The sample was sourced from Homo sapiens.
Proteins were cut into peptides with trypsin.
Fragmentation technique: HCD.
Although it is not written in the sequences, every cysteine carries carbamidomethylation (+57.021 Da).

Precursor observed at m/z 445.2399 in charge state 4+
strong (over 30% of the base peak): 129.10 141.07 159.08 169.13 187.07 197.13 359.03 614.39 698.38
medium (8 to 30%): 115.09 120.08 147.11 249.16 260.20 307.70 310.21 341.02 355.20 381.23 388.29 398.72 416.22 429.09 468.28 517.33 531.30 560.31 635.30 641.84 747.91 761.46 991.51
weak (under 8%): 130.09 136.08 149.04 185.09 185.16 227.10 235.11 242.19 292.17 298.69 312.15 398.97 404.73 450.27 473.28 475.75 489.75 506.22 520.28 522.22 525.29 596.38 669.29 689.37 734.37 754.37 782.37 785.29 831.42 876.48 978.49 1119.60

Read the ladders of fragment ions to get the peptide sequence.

The neutral mass of the precursor (m/z 445.2399, 4+) is 1776.930 Da.

y series from the C-terminal end, starting value H2O + H+ (19.018):
y1 147.11: +128.09 = K
y2 260.20: +113.09 = L/I
y3 388.29: +128.09 = K
y4 517.33: +129.04 = E
y5 614.39: +97.06 = P
y6 761.46: +147.07 = F
y7 876.48: +115.02 = D
y8 991.51: +115.03 = D
y9 1119.60: +128.09 = K
Final y -> MH+: 658.34 = a gap (residues unknown)

That gives <658.34>KDDFPEKLK; these steps do not settle the rest. Mass does not tell L from I, so L stands for either.

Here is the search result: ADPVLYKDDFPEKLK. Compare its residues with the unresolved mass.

ADPVLY accounts for the 658.34 gap (calc. 658.333).
Whole peptide: calculated 1776.930 Da, measured 1776.930.

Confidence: secure
Fragment assignments:
169.13	int(PV-CO)
614.39	y5+
698.38	y11++
187.07	b2+
197.13	int(PV)
159.08	a2+
129.10	y1-H2O+
531.30	y13+++
761.46	y6+
641.84	y10++
747.91	y12++
307.70	y5++
120.08	Imm-F
310.21	int(PVL)
991.51	y8+
381.23	y6++
560.31	y9++
468.28	int(PEKL)
260.20	y2+
388.29	y3+
398.72	y13++++
147.11	y1+
355.20	int(PEK)
517.33	y4+
298.69	y5-H2O++
689.37	y11-H2O++
876.48	y7+
136.08	Imm-Y
292.17	int(YK)
130.09	y1-NH3+
473.28	int(PVLY)
596.38	y5-H2O+
398.97	y13++++ M+1
1119.60	y9+
520.28	int(LYKD)
312.15	int(DPV)
522.22	int(YKDD)
227.10	int(PE)
506.22	int(KDDF)
242.19	y2-H2O+